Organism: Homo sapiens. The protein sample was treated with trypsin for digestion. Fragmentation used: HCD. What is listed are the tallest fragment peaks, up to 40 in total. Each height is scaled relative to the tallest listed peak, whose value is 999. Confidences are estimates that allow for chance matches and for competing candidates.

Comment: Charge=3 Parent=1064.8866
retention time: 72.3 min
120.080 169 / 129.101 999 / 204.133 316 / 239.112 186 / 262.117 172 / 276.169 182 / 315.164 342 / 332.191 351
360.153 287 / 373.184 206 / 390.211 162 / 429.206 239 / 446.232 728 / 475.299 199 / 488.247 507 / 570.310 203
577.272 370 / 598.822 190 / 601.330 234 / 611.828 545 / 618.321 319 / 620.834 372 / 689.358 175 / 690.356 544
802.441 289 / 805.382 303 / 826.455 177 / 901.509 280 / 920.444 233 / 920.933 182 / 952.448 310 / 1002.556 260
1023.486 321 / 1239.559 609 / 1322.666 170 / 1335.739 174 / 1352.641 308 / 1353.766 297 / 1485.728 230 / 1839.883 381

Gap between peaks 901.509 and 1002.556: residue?
The interval measures 101.047 and matches threonine (T), residue mass 101.048.

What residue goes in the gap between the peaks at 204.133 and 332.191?
gap=128.058; residue=glutamine (Q); residue mass=128.059

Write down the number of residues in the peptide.
A total of 28 residues.

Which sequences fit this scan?
KFNLDALVTHTLPFDKISEAFDLMNQGK 0.99

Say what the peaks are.
129.101 = y1-H2O+, 446.232 = y4+, 1239.559 = y11+, 611.828 = b11-H2O++, 690.356 = y6+, 488.247 = internal-PFDK, 1839.883 = y16+, 620.834 = b11++, 577.272 = y5+, 332.191 = y3+, 315.164 = y3-NH3+, 1023.486 = y9+, 618.321 = b5+, 204.133 = y2+, 952.448 = y8+, 1352.641 = y12+, 805.382 = y7+, 802.441 = b7+, 360.153 = internal-PFD, 901.509 = b8+, 1002.556 = b9+, 429.206 = y4-NH3+, 601.330 = internal-PFDKI, 920.444 = y16++, 373.184 = b3-NH3+, 570.310 = b10++, 239.112 = internal-TH, 276.169 = b2+, 689.358 = b6+, 1335.739 = b12-H2O+, 262.117 = internal-FN, 120.080 = imm. F, 390.211 = b3+

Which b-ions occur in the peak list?
b2, b3, b5, b6, b7, b8, b9, b10 and b11.

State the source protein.
All-trans-retinol dehydrogenase [NAD(+)] ADH4 (ADH4, P08319), residues 345 to 372.

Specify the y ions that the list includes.
y2, y3, y4, y5, y6, y7, y8, y9, y11, y12 and y16.